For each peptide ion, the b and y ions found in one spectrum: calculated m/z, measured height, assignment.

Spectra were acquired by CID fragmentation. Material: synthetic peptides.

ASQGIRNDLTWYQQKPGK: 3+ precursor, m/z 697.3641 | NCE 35
[301.19] 4600 [y3];
[343.20] 400 [y6++];
[344.16] 300 [b4];
[364.20] 200 [b7++];
[421.71] 600 [b8++];
[424.73] 2400 [y7++];
[429.28] 2300 [y4];
[457.24] 600 [b5];
[478.25] 900 [b9++];
[517.77] 5298 [y8++];
[528.78] 1700 [b10++];
[557.34] 3701 [y5];
[568.30] 4099 [y9++];
[613.34] 3401 [b6];
[621.81] 1000 [b11++];
[624.84] 3899 [y10++];
[682.35] 2500 [y11++];
[685.40] 9702 [y6];
[703.35] 300 [b12++];
[727.38] 700 [b7];
[739.38] 400 [y12++];
[767.38] 1400 [b13++];
[817.43] 1000 [y13++];
[831.41] 2300 [b14++];
[842.41] 4399 [b8];
[848.46] 10000 [y7];
[873.97] 400 [y14++];
[895.45] 2000 [b15++];
[902.48] 3301 [y15++];
[943.98] 1200 [b16++];
[955.50] 3899 [b9];
[966.51] 1300 [y16++];
[972.49] 1300 [b17++];
[1010.02] 600 [y17++];
[1034.54] 4900 [y8];
[1056.54] 7598 [b10];
[1135.59] 1600 [y9];
[1242.62] 3899 [b11];
[1248.67] 300 [y10];
[1405.69] 1600 [b12];
[1533.74] 900 [b13];
[1661.80] 200 [b14]

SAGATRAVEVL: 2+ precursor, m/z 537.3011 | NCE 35
[216.10] 100 [b3];
[231.17] 1300 [y2];
[287.14] 300 [b4];
[343.71] 200 [y6++];
[357.70] 200 [b8++];
[360.21] 1600 [y3];
[388.18] 100 [b5];
[422.22] 3501 [b9++];
[429.76] 100 [y8++];
[458.27] 1400 [y9++];
[459.28] 300 [y4];
[471.75] 10000 [b10++];
[493.79] 500 [y10++];
[530.32] 600 [y5];
[544.28] 500 [b6];
[615.32] 1100 [b7];
[686.42] 1899 [y6];
[714.39] 5000 [b8];
[787.47] 700 [y7];
[843.43] 6602 [b9];
[915.53] 700 [y9];
[942.50] 1400 [b10]

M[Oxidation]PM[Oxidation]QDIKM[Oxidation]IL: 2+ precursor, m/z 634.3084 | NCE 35
[245.19] 581 [y2];
[374.72] 116 [y6++];
[392.22] 930 [y3];
[438.70] 116 [b7++];
[512.26] 3140 [y8++];
[520.32] 1744 [y4];
[560.79] 465 [y9++];
[568.76] 10000 [b9++];
[748.30] 3372 [b6];
[876.40] 3140 [b7];
[1023.52] 1047 [y8]

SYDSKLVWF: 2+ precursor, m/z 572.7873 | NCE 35
[166.09] 900 [y1];
[251.10] 1899 [b2];
[352.17] 6299 [y2];
[366.13] 900 [b3];
[390.23] 200 [y6++];
[447.74] 400 [y7++];
[451.23] 800 [y3];
[453.16] 600 [b4];
[490.25] 5098 [b8++];
[529.27] 900 [y8++];
[564.32] 3000 [y4];
[581.26] 300 [b5];
[692.41] 300 [y5];
[694.34] 800 [b6];
[779.45] 1500 [y6];
[793.41] 10000 [b7];
[894.47] 6699 [y7];
[979.49] 5498 [b8]

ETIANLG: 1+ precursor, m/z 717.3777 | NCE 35
[303.17] 353 [y3];
[344.18] 235 [b3];
[374.20] 588 [y4];
[415.22] 706 [b4];
[487.29] 706 [y5];
[529.26] 2118 [b5];
[642.35] 10000 [b6]

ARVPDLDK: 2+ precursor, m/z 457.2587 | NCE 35
[147.11] 1100 [y1];
[228.15] 400 [b2];
[245.63] 200 [y4++];
[262.14] 1100 [y2];
[327.21] 500 [b3];
[375.22] 6499 [y3];
[539.29] 10000 [b5];
[587.30] 700 [y5];
[652.38] 1801 [b6];
[686.37] 600 [y6];
[767.40] 5000 [b7]

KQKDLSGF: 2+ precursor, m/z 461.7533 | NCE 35
[166.09] 3457 [y1];
[223.11] 4321 [y2];
[250.65] 247 [b4++];
[257.16] 864 [b2];
[307.19] 247 [b5++];
[310.14] 2346 [y3];
[333.68] 370 [y6++];
[350.70] 864 [b6++];
[379.21] 2964 [b7++];
[385.26] 1482 [b3];
[397.71] 741 [y7++];
[423.22] 2839 [y4];
[500.28] 1852 [b4];
[538.25] 1729 [y5];
[613.37] 3333 [b5];
[666.35] 5186 [y6];
[700.40] 3704 [b6];
[757.42] 1975 [b7];
[794.40] 10000 [y7]

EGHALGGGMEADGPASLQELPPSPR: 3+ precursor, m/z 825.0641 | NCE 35
[272.17] 100 [y2];
[456.26] 200 [y4];
[553.31] 7402 [y5];
[646.35] 100 [y12++];
[666.39] 300 [y6];
[674.86] 300 [y13++];
[675.79] 100 [b15++];
[719.31] 200 [b16++];
[767.90] 300 [y15++];
[775.85] 400 [b17++];
[795.44] 300 [y7];
[839.88] 200 [b18++];
[904.40] 1000 [b19++];
[923.49] 400 [y8];
[960.94] 10000 [b20++];
[1009.47] 200 [b21++];
[1101.51] 500 [b23++];
[1123.61] 100 [y10];
[1125.46] 200 [b12]